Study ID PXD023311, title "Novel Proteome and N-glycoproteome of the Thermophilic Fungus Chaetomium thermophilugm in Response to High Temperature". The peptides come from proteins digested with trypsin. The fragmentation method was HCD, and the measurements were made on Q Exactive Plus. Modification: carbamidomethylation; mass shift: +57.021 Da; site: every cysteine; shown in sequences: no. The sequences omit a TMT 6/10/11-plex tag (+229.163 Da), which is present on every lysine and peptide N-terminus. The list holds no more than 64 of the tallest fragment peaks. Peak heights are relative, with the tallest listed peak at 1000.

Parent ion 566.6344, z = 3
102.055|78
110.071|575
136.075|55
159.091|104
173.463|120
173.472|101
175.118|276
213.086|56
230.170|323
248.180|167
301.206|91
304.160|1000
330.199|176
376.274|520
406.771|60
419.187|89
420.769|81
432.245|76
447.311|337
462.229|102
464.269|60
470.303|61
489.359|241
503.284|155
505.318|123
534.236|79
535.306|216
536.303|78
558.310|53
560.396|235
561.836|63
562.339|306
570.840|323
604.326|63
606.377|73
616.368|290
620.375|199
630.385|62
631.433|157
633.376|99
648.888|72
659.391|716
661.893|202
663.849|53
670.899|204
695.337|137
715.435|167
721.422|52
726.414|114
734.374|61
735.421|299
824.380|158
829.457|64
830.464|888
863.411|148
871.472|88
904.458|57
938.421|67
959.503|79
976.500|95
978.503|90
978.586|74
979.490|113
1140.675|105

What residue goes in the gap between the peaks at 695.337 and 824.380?
The difference is 129.043, which corresponds to glutamate (E), residue mass 129.043.

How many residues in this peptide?
Peptide length = 11 residues.

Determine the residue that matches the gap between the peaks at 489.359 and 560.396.
The spacing of 71.037 matches alanine (A), whose residue mass is 71.037.

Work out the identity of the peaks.
y1 +K 376.274 | y2 +I 489.359 | y3 +A 560.396 | y4 +A 631.433 | b2 +YA 464.269 | b3 +A 535.306 | b4 +C 695.337 | b5 +E 824.380 | b6 +N 938.421 | E immonium 102.055 | Y immonium 136.075 | tag ion 230.170

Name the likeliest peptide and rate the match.
  YAACENEAAIK - confident

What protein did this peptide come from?
18S rRNA aminocarboxypropyltransferase (TSR3, G0S2J6, Chaetomium thermophilum), residues 203 to 213.

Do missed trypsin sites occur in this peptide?
No missed sites.

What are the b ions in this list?
b2, b3, b4, b5 and b6.